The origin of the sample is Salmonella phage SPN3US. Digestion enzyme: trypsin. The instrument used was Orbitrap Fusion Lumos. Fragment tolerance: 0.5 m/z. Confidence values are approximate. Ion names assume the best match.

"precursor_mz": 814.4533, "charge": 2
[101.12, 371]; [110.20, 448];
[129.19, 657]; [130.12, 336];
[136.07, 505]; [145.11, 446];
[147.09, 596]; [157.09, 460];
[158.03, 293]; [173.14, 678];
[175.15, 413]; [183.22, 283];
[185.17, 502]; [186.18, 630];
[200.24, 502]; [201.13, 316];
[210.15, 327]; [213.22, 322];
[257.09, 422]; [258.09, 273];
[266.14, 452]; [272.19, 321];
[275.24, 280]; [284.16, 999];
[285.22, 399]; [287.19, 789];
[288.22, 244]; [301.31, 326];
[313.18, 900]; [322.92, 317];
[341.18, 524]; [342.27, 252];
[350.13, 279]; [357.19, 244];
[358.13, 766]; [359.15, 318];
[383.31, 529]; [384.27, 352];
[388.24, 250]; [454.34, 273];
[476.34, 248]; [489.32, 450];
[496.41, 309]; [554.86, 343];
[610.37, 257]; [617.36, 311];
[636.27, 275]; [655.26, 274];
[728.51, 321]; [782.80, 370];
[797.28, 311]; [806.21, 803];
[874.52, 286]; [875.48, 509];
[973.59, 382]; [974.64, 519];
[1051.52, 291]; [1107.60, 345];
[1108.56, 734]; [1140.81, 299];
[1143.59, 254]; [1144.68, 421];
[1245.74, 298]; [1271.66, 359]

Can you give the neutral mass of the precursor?
Neutral mass: 1626.892 Da; formula: (m/z − 1.00728) × 2.

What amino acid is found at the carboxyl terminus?
Lysine, written K.

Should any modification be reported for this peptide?
No, there is none to report.

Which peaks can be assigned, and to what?
313.18 (b3); 129.19 (y1-H2O); 147.09 (y1); 185.17 (b2); 157.09 (a2); 489.32 (y4); 257.09 (y2-H2O); 973.59 (y8); 617.36 (y5); 874.52 (y7); 275.24 (y2); 655.26 (b7); 1143.59 (y10); 388.24 (y3)

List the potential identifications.
LAQATGLVEQQTLQK
Assignment confidence: 99%

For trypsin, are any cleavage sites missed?
Count: 0.

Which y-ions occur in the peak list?
y1, y2, y3, y4, y5, y7, y8 and y10.

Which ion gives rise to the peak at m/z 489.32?
m/z 489.32 corresponds to y4, i.e. the last 4 residues (TLQK), charge 1+.